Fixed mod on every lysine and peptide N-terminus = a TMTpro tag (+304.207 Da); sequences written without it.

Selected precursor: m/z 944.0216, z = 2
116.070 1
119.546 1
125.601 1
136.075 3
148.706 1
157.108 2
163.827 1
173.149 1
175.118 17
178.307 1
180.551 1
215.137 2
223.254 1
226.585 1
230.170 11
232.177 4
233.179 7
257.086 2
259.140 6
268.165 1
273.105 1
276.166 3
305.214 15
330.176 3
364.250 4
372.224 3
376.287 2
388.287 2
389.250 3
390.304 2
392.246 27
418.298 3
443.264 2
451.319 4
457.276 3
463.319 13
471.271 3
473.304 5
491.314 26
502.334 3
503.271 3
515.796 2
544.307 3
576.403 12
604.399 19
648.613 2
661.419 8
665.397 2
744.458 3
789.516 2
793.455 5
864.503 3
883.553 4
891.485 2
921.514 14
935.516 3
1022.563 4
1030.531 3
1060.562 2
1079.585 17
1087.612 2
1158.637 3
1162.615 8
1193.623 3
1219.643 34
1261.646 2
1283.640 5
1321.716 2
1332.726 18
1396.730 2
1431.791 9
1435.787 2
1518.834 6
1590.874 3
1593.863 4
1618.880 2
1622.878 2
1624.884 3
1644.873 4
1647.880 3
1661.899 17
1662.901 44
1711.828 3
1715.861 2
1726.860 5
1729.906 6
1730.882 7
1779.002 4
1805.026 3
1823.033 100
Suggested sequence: SVIGM[+15.9949]GTGAGAYILTR
Est. probability: 0.99
Molecular formula: C76[13C]7H140N20[15N]2O25S; Monoisotopic mass: 1886.0256 Da; Explained intensity: 49%; Bonds covered: 13 of 15
Fragment annotation: 136.075 (imm. Y); 157.108 (y1-H2O); 175.118 (y1); 259.140 (y2-NH3); 276.166 (y2); 305.214 (whole tag); 364.250 (a1); 372.224 (y3-NH3); 389.250 (y3); 392.246 (b1); 463.319 (a2); 473.304 (b2-H2O); 491.314 (b2); 502.334 (y4); 503.271 (y10-NH3++); 576.403 (a3); 604.399 (b3); 661.419 (b4); 665.397 (y5); 744.458 (b5-CH4SO); 793.455 (y7); 921.514 (y9); 1022.563 (y10); 1079.585 (y11); 1087.612 (b10-CH4SO); 1158.637 (b11-CH4SO); 1162.615 (y12-CH4SO); 1219.643 (y13-CH4SO); 1283.640 (y13); 1332.726 (y14-CH4SO); 1396.730 (y14); 1431.791 (y15-CH4SO); 1593.863 (b14-H2O)

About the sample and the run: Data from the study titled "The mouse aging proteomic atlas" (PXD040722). The origin of the sample is Mus musculus. Conditions of this sample: strain: C57BL/6J; genotype: wild type; mixed in run: ages 6, 15, 24 and 30 months. Enzymatic digestion was performed using trypsin. Run on Orbitrap Fusion Lumos.